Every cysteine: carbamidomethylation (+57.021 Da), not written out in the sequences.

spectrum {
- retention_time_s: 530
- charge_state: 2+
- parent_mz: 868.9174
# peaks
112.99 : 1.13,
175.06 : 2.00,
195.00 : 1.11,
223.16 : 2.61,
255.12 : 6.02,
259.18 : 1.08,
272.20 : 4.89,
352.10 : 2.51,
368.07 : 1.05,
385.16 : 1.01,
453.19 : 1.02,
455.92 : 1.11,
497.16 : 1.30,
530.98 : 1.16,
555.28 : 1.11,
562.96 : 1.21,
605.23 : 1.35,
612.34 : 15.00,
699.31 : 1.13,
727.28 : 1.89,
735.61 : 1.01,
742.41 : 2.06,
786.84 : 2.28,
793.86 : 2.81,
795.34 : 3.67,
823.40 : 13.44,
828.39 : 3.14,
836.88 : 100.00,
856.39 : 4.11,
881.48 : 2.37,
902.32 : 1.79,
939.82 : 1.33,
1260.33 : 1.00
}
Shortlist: {"M(+15.99)RETAFEEDVQLPR": "99%"}
Modified residues: oxidation on M1
Monoisotopic mass: 1735.8199 Da
Error: +0.2 ppm
Bond coverage: 6 of 13
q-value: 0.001
Labelled peaks:
* 175.06 = y1
* 255.12 = y2-NH3
* 272.20 = y2
* 605.23 = b5
* 612.34 = y5
* 795.34 = y13++
* 856.39 = y7
* 881.48 = b7

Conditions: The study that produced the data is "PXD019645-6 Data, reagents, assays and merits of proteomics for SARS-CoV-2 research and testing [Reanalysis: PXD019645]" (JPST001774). Cell line lysates digested to peptides, analysed on an Orbitrap Fusion Lumos; includes stable isotope labelled and PRM assays; these runs are reprocessed search results. Digested with trypsin. MS instrument: Orbitrap Fusion Lumos. Expect fragment mass errors of up to 0.5 m/z.